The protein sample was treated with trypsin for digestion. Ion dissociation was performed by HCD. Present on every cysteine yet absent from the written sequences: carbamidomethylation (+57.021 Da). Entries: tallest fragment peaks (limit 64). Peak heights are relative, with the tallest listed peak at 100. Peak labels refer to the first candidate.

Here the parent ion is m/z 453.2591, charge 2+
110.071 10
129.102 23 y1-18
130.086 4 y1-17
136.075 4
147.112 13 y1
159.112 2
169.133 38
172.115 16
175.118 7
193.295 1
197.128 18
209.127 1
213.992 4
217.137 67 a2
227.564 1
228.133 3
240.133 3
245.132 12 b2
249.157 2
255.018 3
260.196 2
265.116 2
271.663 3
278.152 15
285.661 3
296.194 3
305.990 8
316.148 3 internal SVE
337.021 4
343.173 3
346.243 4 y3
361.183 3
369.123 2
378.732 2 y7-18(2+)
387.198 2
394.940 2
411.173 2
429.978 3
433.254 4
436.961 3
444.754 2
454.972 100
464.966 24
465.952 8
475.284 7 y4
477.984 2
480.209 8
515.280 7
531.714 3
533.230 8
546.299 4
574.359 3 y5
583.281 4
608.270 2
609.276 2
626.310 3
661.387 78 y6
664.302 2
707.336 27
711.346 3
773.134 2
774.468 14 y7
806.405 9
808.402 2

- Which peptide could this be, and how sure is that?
  - MISVEKAK (confidence 99%)

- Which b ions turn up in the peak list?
  b2.

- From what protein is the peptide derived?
  Scaffold attachment factor B1 (SAFB, Q15424), residues 476 to 483; the same sequence is also encoded elsewhere (other genes: 1).